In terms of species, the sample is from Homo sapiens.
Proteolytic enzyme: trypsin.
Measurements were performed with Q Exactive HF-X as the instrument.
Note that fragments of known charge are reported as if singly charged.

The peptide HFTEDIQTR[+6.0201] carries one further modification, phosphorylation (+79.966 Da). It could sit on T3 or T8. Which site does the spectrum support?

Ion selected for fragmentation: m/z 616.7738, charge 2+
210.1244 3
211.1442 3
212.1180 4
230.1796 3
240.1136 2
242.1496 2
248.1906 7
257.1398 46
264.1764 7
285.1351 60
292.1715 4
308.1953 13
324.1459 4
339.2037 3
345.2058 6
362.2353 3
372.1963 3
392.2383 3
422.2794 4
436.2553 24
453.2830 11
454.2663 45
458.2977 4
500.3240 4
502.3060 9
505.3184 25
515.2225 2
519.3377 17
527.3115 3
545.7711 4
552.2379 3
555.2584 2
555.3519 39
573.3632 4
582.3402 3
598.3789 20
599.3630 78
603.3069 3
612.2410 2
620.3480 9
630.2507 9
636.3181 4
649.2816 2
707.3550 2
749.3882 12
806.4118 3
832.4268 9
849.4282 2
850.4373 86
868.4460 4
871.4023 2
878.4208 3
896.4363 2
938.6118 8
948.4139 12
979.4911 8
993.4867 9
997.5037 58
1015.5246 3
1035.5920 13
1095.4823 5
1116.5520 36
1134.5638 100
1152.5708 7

T8 is the modified position, so the peptide reads HFTEDIQT[+79.9663]R[+6.0201]. T8 accounts for y(4) at 603.3069, b(5) at 630.2507 and b(7) at 871.4023, which T3 cannot do.

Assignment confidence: 99%
Assigned peaks: y(7)-H3PO4 (850.4373), b(2) (285.1351), y(8)-H3PO4 (997.5037), a(2) (257.1398), y(4)-H3PO4 (505.3184), y(7) (948.4139), y(6)-H3PO4 (749.3882), y(5)-H3PO4 (620.3480), b(5) (630.2507), y(2)-H3PO4 (264.1764), y(8) (1095.4823), y(4) (603.3069), y(3)-H3PO4 (392.2383), b(7) (871.4023), b(4) (515.2225), b(5)-H2O (612.2410)